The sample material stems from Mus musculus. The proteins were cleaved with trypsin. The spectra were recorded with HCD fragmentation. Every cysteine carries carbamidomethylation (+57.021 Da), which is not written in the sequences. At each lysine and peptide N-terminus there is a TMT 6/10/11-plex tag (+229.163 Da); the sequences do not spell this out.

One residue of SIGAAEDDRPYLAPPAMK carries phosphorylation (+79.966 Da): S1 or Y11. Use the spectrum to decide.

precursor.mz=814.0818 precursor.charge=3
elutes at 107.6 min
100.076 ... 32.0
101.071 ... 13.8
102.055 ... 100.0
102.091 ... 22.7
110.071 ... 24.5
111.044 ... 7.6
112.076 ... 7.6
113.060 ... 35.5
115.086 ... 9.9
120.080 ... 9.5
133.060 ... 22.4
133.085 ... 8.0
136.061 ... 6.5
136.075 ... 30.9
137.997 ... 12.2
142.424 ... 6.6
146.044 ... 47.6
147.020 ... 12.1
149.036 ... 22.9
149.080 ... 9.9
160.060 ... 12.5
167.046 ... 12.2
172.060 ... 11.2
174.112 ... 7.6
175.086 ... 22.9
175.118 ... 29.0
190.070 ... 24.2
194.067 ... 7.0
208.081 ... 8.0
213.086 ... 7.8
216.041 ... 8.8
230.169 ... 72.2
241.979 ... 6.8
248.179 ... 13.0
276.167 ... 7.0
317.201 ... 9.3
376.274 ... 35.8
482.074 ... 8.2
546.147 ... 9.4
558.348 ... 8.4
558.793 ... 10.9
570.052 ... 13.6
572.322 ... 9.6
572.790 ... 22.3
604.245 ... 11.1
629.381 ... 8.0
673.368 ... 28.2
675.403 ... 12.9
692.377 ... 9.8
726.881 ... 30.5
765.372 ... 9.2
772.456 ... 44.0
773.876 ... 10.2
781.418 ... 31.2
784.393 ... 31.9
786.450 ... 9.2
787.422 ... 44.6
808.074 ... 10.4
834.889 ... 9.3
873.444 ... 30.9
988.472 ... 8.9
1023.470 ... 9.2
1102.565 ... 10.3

The peptide is SIGAAEDDRPY[Phospho]LAPPAMK, with the modification on Y11. Evidence: y10 2+ at 726.881, y11 2+ at 784.393 and b7 at 873.444. Fits Y11. Does not fit S1.

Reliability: firm, 99%
Peak assignments: 102.055 is E immonium; 136.075 is Y immonium; 216.041 is Y(ph) immonium; 230.169 is tag ion; 317.201 is b1; 376.274 is y1; 558.348 is b4; 572.790 is b9 2+; 629.381 is b5; 675.403 is y4; 726.881 is y10 2+; 772.456 is y5; 781.418 is precursor-H3PO4 3+; 784.393 is y11 2+; 808.074 is precursor-H2O 3+; 834.889 is b13 2+; 873.444 is b7; 988.472 is b8